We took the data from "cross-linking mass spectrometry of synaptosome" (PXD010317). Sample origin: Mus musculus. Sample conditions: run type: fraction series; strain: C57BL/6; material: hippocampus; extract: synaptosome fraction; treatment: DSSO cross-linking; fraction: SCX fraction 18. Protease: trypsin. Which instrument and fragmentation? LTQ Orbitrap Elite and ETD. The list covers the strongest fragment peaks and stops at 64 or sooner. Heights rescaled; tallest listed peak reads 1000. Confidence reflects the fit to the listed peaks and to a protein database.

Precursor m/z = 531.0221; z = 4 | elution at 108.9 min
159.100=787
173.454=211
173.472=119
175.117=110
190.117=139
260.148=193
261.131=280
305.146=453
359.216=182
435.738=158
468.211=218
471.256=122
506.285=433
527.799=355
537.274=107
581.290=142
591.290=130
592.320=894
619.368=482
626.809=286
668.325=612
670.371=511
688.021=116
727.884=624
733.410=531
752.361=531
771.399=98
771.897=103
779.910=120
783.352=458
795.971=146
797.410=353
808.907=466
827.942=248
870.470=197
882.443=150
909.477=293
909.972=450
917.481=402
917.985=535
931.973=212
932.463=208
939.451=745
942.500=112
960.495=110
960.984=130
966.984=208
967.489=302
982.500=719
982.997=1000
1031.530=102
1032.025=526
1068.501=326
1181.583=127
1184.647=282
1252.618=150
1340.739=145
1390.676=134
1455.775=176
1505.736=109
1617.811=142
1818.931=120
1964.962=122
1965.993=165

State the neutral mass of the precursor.
2120.059 Da. Working: subtract the proton mass 1.00728 from the m/z, then multiply by 4.

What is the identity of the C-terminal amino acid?
Arginine, symbol R.

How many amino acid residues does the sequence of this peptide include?
The peptide is 18 residues long.

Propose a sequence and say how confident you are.
ATDYLSDREIAHNLFVTR
Match confidence: 99%
Also possible: none

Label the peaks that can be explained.
z1 (159.100) | y1 (175.117) | c2 (190.117) | z2 (260.148) | c3 (305.146) | z3 (359.216) | z7²⁺ (435.738) | c4 (468.211) | z8²⁺ (471.256) | z4 (506.285) | z9²⁺ (527.799) | c5 (581.290) | c10²⁺ (591.290) | z10²⁺ (592.320) | z5 (619.368) | c11²⁺ (626.809) | c6 (668.325) | z11²⁺ (670.371) | z12²⁺ (727.884) | z6 (733.410) | c13²⁺ (752.361) | z13²⁺ (771.399) | z13²⁺+i (771.897) | c7 (783.352) | c14²⁺ (808.907) | z14²⁺ (827.942) | z7 (870.470) | c15²⁺ (882.443) | z15²⁺ (909.477) | z15²⁺+i (909.972) | c16²⁺ (931.973) | c8 (939.451) | z16²⁺ (966.984) | z16²⁺+i (967.489) | c17²⁺ (982.500) | c17²⁺+i (982.997) | c9 (1068.501) | c10 (1181.583) | z10+H (1184.647) | c11 (1252.618) | z11+H (1340.739) | z12+H (1455.775)

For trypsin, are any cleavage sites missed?
1 skipped, after R8.

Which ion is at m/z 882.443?
m/z 882.443 is assigned as c15²⁺, that is, the first 15 residues (ATDYLSDREIAHNLF), charge 2+.

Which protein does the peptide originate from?
GDP-D-glucose phosphorylase 1 (Gdpgp1, Q3TLS3), residues 277 to 294.